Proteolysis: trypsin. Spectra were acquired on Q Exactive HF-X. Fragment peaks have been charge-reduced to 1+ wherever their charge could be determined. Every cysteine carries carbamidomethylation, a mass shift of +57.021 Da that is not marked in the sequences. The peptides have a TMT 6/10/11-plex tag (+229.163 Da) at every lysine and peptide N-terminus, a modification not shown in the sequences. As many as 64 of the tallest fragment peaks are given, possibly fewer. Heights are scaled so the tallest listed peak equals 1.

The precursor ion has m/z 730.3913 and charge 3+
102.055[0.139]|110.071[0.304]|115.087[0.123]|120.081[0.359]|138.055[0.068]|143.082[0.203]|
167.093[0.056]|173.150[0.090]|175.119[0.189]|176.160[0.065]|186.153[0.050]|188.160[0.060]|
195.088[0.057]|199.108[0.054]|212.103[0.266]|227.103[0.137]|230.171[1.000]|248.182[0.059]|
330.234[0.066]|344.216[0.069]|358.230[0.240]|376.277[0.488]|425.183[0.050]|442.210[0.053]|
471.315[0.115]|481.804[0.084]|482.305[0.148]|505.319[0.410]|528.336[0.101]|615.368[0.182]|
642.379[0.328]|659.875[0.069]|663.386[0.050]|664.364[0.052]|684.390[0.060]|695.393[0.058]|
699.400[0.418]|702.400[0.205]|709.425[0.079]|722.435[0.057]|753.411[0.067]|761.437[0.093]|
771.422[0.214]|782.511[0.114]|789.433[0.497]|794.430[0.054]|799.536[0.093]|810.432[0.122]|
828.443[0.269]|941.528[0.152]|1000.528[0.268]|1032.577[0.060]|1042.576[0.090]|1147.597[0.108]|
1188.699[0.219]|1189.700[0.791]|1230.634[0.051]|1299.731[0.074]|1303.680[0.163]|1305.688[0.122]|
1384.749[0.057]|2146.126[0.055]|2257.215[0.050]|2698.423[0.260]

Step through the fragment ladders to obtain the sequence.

The uncharged mass of the precursor at m/z 730.3913 (3+) is 2188.152 Da.

y series, read from the C-terminus, beginning at water plus a proton (19.018):
y1 376.277: +357.259 = K(+229.16)
y2 505.319: +129.042 = E
y3 642.379: +137.060 = H
y4 699.400: +57.021 = G
y5 828.443: +129.043 = E
y6 941.528: +113.085 = L/I
y7 1042.576: +101.048 = T
y9 1303.680: +261.104 = tentatively F + N, order unknown
From the final y ion to the full peptide (MH+): 885.48 = a gap of unknown composition

b ions in order from the N-terminus, measured from a proton (1.007):
b1 358.230: +357.223 = Q with the terminal +229.16
b2 471.315: +113.085 = L/I
b3 528.336: +57.021 = G
b4 615.368: +87.032 = S
b5 702.400: +87.032 = S
b6 789.433: +87.033 = S
b8 1000.528: +211.095 = tentatively N + P, order unknown
b9 1147.597: +147.069 = F

From b 789.433, y 1303.680 and the neutral mass: 97.05 = P
From b 1000.528, y 1303.680 and the neutral mass: 114.04 = N

So the match is QLGSSSPNFTLEGHEK, and its mass works out to 2188.153 Da. The steps do not tell L from I, so the letters chosen there are not shown by the ladders.

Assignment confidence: 0.99
Ions assigned:
376.277,y1
505.319,y2
642.379,y3
699.400,y4
828.443,y5
941.528,y6
1042.576,y7
1303.680,y9
358.230,b1
471.315,b2
528.336,b3
615.368,b4
702.400,b5
789.433,b6
1000.528,b8
1147.597,b9
810.432,y5-H2O
684.390,b5-H2O
771.422,b6-H2O
1230.634,b10-H2O
330.234,a1
761.437,a6
167.093,internal GH-CO
195.088,internal GH
212.103,internal PN
102.055,immonium E
110.071,immonium H
120.081,immonium F
230.171,intact tag